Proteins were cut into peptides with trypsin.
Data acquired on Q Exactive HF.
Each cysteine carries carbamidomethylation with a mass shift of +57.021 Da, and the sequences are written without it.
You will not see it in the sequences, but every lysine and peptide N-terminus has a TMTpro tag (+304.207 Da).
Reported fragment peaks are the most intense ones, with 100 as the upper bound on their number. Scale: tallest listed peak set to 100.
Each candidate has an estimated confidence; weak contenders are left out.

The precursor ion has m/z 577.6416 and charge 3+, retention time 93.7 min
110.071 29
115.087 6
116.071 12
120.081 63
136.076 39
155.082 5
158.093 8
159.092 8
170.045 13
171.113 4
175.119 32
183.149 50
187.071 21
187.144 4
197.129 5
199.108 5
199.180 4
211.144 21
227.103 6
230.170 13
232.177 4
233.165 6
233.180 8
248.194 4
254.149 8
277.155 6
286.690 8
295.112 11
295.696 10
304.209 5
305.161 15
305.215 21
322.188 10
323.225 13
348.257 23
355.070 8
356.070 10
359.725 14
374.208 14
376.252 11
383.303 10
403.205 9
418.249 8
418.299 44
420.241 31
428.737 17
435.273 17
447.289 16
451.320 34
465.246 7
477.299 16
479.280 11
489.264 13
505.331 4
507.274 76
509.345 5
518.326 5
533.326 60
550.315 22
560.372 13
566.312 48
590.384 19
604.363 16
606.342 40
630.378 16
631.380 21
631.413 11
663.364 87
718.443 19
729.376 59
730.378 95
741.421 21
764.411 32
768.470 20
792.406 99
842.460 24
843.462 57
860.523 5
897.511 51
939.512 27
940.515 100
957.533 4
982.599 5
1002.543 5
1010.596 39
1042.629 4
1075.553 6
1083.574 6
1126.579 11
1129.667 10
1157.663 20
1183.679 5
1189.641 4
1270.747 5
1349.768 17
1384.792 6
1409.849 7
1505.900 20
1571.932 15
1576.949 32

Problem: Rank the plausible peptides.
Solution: {"DSVGEPLYMLFR": "99%"}

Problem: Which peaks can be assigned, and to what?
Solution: 175.119: y(1), 322.188: y(2), 435.273: y(3), 566.312: y(4), 729.376: y(5), 842.460: y(6), 939.512: y(7), 420.241: b(1), 507.274: b(2), 606.342: b(3), 663.364: b(4), 792.406: b(5), 1002.543: b(7), 158.093: y(1)-17, 305.161: y(2)-17, 418.249: y(3)-17, 489.264: b(2)-18, 479.280: a(2), 764.411: a(5), 374.208: int(PLY), 120.081: imm(F), 136.076: imm(Y), 305.215: cleaved tag